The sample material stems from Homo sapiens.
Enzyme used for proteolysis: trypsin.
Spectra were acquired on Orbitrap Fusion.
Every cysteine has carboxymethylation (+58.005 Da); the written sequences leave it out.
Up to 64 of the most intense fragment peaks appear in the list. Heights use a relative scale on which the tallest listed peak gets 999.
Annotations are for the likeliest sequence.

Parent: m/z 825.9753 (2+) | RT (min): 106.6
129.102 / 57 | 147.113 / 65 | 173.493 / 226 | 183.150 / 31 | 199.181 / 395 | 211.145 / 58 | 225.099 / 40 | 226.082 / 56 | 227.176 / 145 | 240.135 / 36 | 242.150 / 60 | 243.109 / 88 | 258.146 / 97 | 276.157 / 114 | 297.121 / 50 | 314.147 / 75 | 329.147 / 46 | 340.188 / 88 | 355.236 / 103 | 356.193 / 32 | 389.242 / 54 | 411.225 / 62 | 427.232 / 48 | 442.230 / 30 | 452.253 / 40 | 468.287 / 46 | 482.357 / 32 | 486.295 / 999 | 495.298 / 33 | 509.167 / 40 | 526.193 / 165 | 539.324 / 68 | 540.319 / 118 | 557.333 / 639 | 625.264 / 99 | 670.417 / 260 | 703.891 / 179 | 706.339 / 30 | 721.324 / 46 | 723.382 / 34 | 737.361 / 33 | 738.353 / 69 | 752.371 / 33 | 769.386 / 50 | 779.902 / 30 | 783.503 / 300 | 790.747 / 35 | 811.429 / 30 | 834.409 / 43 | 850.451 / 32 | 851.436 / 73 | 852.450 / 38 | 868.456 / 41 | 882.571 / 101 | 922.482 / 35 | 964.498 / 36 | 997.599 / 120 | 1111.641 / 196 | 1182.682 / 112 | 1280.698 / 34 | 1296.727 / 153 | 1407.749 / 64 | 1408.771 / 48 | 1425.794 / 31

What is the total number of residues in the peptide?
Number of residues: 15.

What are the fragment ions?
y4+ 486.295 | y5+ 557.333 | a2+ 199.181 | y7+ 783.503 | y6+ 670.417 | y10+ 1111.641 | y13-H2O++ 703.891 | y12+ 1296.727 | b2+ 227.176 | y9+ 997.599 | b5+ 540.319 | y2+ 276.157 | y11+ 1182.682 | b3+ 355.236 | y8+ 882.571 | y2-H2O+ 258.146 | int PLE 340.188 | int QN 243.109 | int QNA 314.147 | b8-NH3+ 851.436 | y5-H2O+ 539.324 | y1+ 147.113 | y13-NH3+ 1407.749 | int APLE 411.225 | int IQ 242.150 | int PL 211.145 | y1-H2O+ 129.102 | y3+ 389.242 | b7+ 769.386 | int IQNA 427.232 | int NDV 329.147 | y4-H2O+ 468.287 | b8+ 868.456 | b4-NH3+ 452.253 | b8-H2O+ 850.451 | int IQN 356.193 | int PL-CO 183.150 | int NDVL 442.230

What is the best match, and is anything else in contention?
LIQNANDVLIAPLEK - almost certain, 99%